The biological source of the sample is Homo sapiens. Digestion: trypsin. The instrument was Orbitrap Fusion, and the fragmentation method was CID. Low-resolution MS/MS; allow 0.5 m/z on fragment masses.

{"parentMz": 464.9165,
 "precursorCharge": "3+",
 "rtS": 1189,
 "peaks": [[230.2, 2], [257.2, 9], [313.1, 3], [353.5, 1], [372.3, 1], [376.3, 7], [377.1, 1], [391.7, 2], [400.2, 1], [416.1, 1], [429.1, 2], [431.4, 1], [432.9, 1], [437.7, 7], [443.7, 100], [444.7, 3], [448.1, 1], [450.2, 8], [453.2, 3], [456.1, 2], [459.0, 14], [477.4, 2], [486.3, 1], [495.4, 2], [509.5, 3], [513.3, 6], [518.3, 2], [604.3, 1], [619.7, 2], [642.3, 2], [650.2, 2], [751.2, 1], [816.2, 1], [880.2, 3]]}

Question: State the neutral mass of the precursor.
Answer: The neutral mass is 1391.728 Da, from (m/z − 1.00728) × 3.

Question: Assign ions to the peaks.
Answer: 513.3 y2; 257.2 y2(2+); 642.3 y3; 880.2 b5; 509.5 b6(2+); 459.0 p-H2O(3+)

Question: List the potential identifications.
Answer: (tmt)-SM(ox)WTEHK(tmt) (confidence 98%)

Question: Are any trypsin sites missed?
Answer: Missed cleavages: none.